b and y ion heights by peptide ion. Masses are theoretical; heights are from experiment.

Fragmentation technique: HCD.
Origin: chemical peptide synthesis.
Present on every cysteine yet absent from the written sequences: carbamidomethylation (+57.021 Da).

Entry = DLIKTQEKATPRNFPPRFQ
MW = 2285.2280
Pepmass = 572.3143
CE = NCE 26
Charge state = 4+
Product m/z	I	ion
147.076	68	y1
229.118	18	b2
342.202	4	b3
514.293	3	b9 2+
548.302	6	b14 3+
572.637	100	y14 3+
579.812	8	y9 2+
606.320	12	y15 3+
630.336	9	y10 2+
644.352	5	y5
649.018	43	y16 3+
665.854	30	y11 2+
686.713	88	y17 3+
729.902	6	y12 2+
908.976	4	y15 2+
//

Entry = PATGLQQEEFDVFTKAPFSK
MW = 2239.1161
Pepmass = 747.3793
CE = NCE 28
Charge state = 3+
Product m/z	I	ion
147.113	21	y1
169.097	100	b2
234.145	38	y2
270.145	49	b3
327.166	30	b4
339.203	8	y6 2+
381.213	8	y3
389.727	18	y7 2+
440.250	48	b5
463.261	52	y8 2+
478.266	99	y4
512.795	60	y9 2+
549.303	64	y5
568.309	42	b6
570.308	18	y10 2+
643.843	24	y11 2+
677.398	38	y6
696.367	23	b7
708.364	18	y12 2+
772.885	23	y13 2+
778.446	78	y7
825.410	22	b8
836.914	30	y14 2+
881.936	13	b16 2+
900.944	41	y15 2+
925.514	78	y8
954.453	29	b9
957.486	15	y16 2+
985.997	42	y17 2+
1024.583	18	y9
1036.520	86	y18 2+
1047.513	3	b19 2+
1072.039	35	y19 2+
1101.521	5	b10
1139.609	17	y10
1216.548	51	b11
1286.678	14	y11
1315.616	14	b12
1415.721	6	y12
1462.685	4	b13
1544.763	6	y13
1563.733	2	b14
1672.822	3	y14
//

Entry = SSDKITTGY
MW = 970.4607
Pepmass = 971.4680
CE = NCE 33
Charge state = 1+
Product m/z	I	ion
175.071	4	b2
182.081	1	y1
239.103	2	y2
290.098	10	b3
340.150	3	y3
418.193	45	b4
441.198	2	y4
531.277	100	b5
632.325	29	b6
682.377	6	y6
733.373	13	b7
790.394	5	b8
797.404	2	y7
//

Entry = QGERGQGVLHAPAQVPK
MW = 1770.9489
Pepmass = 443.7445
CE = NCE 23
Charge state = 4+
Product m/z	I	ion
147.113	6	y1
186.087	4	b2
236.150	1	y4 2+
244.166	50	y2
264.630	2	b5 2+
320.195	71	y6 2+
343.234	15	y3
354.853	24	b10 3+
355.713	18	y7 2+
378.532	11	b11 3+
406.704	2	b8 2+
424.243	19	y8 2+
463.246	2	b9 2+
471.293	6	y4
480.785	28	y9 2+
486.616	9	y14 3+
528.253	42	b5
529.630	8	y15 3+
530.319	12	y10 2+
531.776	16	b10 2+
542.330	9	y5
548.637	41	y16 3+
558.830	62	y11 2+
567.294	12	b11 2+
639.382	100	y6
651.339	13	b13 2+
710.420	21	y7
715.368	8	b14 2+
812.401	1	b8
847.478	5	y8
925.485	5	b9
//

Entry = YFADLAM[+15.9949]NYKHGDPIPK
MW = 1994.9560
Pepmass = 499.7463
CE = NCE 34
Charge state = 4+
Product m/z	I	ion
147.113	14	y1
244.166	100	y2
311.139	12	b2
382.208	3	y7 2+
439.220	2	y11 3+
446.256	2	y8 2+
454.302	33	y4
462.899	1	y12 3+
497.203	3	b4
500.594	5	y13 3+
527.788	1	y9 2+
538.936	3	y14 3+
562.615	2	y15 3+
569.329	1	y5
610.287	2	b5
626.351	8	y6
658.327	9	y11 2+
681.324	2	b6
693.845	15	y12 2+
750.387	7	y13 2+
763.410	7	y7
807.901	10	y14 2+
891.505	3	y8
925.433	3	b16 2+
1168.611	1	y10
1233.561	1	b10
//

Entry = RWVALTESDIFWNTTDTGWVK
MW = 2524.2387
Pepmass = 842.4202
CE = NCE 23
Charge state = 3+
Product m/z	I	ion
147.113	40	y1
246.181	38	y2
432.261	8	y3
489.282	12	y4
529.767	42	b9 2+
586.309	55	b10 2+
604.291	15	y10 2+
626.377	13	b5
659.843	43	b11 2+
677.825	30	y11 2+
705.357	11	y6
727.425	10	b6
752.883	33	b12 2+
806.404	61	y7
860.428	36	b14 2+
907.452	60	y8
943.500	10	b8
1021.495	100	y9
1047.500	14	b18 2+
1058.526	85	b9
1171.611	89	b10
1207.574	62	y10
1318.679	84	b11
//

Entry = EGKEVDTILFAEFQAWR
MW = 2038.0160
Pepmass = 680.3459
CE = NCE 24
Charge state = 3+
Product m/z	I	ion
175.119	31	y1
280.651	1	y4 2+
315.166	2	b3
354.185	12	y5 2+
361.198	54	y2
380.180	3	b7 2+
418.706	6	y6 2+
432.235	55	y3
436.722	26	b8 2+
444.209	2	b4
454.225	12	y7 2+
493.264	51	b9 2+
527.759	38	y8 2+
543.277	12	b5
560.294	54	y4
566.798	33	b10 2+
584.301	22	y9 2+
602.316	26	b11 2+
640.843	1	y10 2+
658.304	7	b6
666.838	23	b12 2+
707.362	91	y5
740.372	5	b13 2+
748.880	2	y12 2+
759.352	26	b7
804.401	7	b14 2+
836.405	100	y6
839.920	10	b15 2+
872.436	82	b8
907.442	99	y7
932.959	2	b16 2+
985.520	59	b9
1054.510	79	y8
1132.589	11	b10
1167.595	16	y9
1203.626	5	b11
1332.668	7	b12
1479.737	1	b13
//

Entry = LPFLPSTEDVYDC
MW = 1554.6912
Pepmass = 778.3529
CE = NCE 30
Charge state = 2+
Product m/z	I	ion
179.048	100	y1
211.144	4	b2
294.075	97	y2
358.213	21	b3
457.139	22	y3
471.297	12	b4
568.349	1	b5
655.381	3	b6
756.429	3	b7
885.472	4	b8
1000.499	29	b9
1085.409	4	y9
1099.567	23	b10
1262.630	5	b11
1377.657	10	b12
//

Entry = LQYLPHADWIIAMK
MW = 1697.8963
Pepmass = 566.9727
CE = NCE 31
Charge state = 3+
Product m/z	I	ion
147.113	13	y1
242.150	22	b2
278.153	9	y2
349.190	12	y3
405.213	7	b3
462.274	7	y4
542.784	23	y9 2+
575.359	3	y5
591.310	100	y10 2+
615.350	1	b5
619.322	1	b10 2+
647.852	8	y11 2+
729.384	23	y12 2+
761.438	6	y6
793.413	6	y13 2+
876.465	9	y7
947.502	18	y8
1084.561	7	y9
1124.552	1	b9
1181.614	20	y10
1237.636	1	b10
//

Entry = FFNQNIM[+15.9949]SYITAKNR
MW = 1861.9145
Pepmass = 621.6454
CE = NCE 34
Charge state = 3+
Product m/z	I	ion
175.119	18	y1
289.162	19	y2
295.144	28	b2
295.174	4	y5 2+
351.716	4	y6 2+
409.187	6	b3
417.257	16	y3
476.764	11	y8 2+
488.294	30	y4
550.282	15	y9 2+
589.342	100	y5
606.824	18	y10 2+
663.845	14	y11 2+
702.426	55	y6
764.373	5	b6
784.896	18	y13 2+
865.489	30	y7
952.521	56	y8
1099.556	27	y9
1326.683	4	y11
//

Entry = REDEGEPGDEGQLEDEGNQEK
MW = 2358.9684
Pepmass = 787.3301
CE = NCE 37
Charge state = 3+
Product m/z	I	ion
147.113	4	y1
276.155	5	y2
286.151	4	b2
401.178	18	b3
404.214	4	y3
493.197	1	b9 2+
518.257	4	y4
530.221	10	b4
557.718	1	b10 2+
575.278	17	y5
587.242	11	b5
650.258	1	b12 2+
688.302	35	y12 2+
704.321	14	y6
706.800	1	b13 2+
716.285	100	b6
813.337	1	b7
819.348	21	y7
822.853	2	y15 2+
870.359	7	b8
887.374	1	y16 2+
948.391	21	y8
985.386	28	b9
1061.475	13	y9
1114.428	7	b10
1171.450	8	b11
1189.533	1	y10
1246.555	3	y11
1299.508	10	b12
1375.597	1	y12
1547.646	1	y14
//

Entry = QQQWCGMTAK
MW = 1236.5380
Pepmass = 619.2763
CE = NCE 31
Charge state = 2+
Product m/z	I	ion
147.113	46	y1
218.150	27	y2
257.124	25	b2
319.198	37	y3
385.183	5	b3
450.238	9	y4
491.218	4	y8 2+
507.260	72	y5
667.290	100	y6
853.370	76	y7
981.428	41	y8
1091.440	4	b9
//

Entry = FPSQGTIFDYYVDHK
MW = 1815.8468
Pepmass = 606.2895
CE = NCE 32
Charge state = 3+
Product m/z	I	ion
147.113	23	y1
245.128	15	b2
284.172	69	y2
331.169	14	y5 2+
399.199	41	y3
412.701	19	y6 2+
460.219	17	b4
470.214	7	y7 2+
498.267	55	y4
517.241	5	b5
543.748	8	y8 2+
600.290	35	y9 2+
618.288	28	b6
661.330	100	y5
731.372	50	b7
786.870	9	y13 2+
824.394	69	y6
835.396	6	y14 2+
939.421	82	y7
993.468	51	b9
1086.489	55	y8
1156.531	7	b10
1199.573	8	y9
//